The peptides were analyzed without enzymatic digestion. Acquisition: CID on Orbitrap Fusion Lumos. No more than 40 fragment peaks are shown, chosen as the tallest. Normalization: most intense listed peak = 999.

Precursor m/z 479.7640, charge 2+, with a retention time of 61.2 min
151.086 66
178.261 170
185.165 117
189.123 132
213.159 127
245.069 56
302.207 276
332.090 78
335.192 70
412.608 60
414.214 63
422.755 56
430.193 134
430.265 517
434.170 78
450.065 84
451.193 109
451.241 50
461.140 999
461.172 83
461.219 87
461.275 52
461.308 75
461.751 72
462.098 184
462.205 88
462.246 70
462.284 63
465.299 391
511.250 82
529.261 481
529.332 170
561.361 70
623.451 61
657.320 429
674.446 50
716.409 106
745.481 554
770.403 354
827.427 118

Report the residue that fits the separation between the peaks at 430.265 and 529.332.
Here the gap is 99.067, a match for valine (V) with its residue mass of 99.068.

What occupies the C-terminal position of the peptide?
Leucine or isoleucine, written L/I.

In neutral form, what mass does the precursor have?
957.513 Da; that is (m/z − 1.00728) times 2.

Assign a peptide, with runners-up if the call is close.
ETAQVQIGL
ID confidence: almost certain

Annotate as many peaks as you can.
430.265 y4, 529.261 b5, 657.320 b6, 770.403 b7, 302.207 y3, 529.332 y5, 430.193 b4, 189.123 y2, 827.427 b8, 511.250 b5-H2O

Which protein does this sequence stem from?
Protein WWC2 (WWC2, Q6AWC2), residues 698 to 706.

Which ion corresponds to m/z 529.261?
m/z 529.261, ion b5, the first 5 residues (ETAQV), charge 1+.